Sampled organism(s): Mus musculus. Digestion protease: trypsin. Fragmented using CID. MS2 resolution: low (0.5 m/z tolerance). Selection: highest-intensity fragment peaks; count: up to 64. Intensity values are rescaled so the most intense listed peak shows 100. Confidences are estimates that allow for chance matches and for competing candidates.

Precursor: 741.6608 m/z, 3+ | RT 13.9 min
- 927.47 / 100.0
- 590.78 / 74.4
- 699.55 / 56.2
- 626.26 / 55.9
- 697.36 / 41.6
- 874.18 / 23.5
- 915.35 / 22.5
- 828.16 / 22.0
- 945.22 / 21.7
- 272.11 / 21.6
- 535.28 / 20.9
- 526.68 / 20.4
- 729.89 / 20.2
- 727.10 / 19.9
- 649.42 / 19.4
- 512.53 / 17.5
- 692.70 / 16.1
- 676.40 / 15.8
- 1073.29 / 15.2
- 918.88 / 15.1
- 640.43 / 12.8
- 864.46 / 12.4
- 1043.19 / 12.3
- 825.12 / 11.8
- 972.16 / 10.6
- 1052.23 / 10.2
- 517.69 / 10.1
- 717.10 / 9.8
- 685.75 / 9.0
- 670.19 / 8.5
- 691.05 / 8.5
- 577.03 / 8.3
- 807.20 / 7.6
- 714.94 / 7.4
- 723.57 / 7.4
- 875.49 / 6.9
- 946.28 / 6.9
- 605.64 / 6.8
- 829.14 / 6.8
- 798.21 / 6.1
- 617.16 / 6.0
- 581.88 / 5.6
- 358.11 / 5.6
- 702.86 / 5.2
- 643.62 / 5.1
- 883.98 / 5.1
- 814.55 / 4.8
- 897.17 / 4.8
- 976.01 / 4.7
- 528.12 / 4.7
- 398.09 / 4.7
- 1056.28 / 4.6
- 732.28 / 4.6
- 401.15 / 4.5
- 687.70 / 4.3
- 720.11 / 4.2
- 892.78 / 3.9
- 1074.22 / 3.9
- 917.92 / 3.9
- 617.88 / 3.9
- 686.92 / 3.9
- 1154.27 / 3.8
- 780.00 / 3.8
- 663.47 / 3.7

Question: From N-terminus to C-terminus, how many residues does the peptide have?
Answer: 17 amino acid residues.

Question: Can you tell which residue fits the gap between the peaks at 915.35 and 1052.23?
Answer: The observed gap, 136.88, agrees with the residue mass of histidine (H), 137.06.

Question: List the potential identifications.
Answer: (tmt)-QPEDESHQAFSQNGS(ph)PR (99%)

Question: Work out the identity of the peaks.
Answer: 927.47 b15-H3PO4^2 | 590.78 b8^2 | 699.55 b10^2 | 626.26 b9^2 | 874.18 y8-H3PO4 | 915.35 b6 | 828.16 b5 | 945.22 y9-H3PO4 | 272.11 y2 | 526.68 b7^2 | 727.10 y7-H3PO4 | 649.42 y12-H3PO4^2 | 1073.29 y10-H3PO4 | 864.46 b13^2 | 1043.19 y9 | 825.12 y7 | 972.16 y8 | 1052.23 b7 | 577.03 y10-H2O^2 | 946.28 y9-H3PO4 M+1 | 605.64 y11-H3PO4^2 | 829.14 b5 M+1 | 358.11 b1 | 897.17 b6-H2O | 976.01 b16-H3PO4^2 | 398.09 y4-H3PO4 | 720.11 y6-H2O | 892.78 b14^2 | 1074.22 y10-H3PO4 M+1

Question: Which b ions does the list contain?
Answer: b1, b5, b6, b7, b8, b9, b10, b13 and b14.

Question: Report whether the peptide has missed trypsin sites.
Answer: Missed cleavages: none.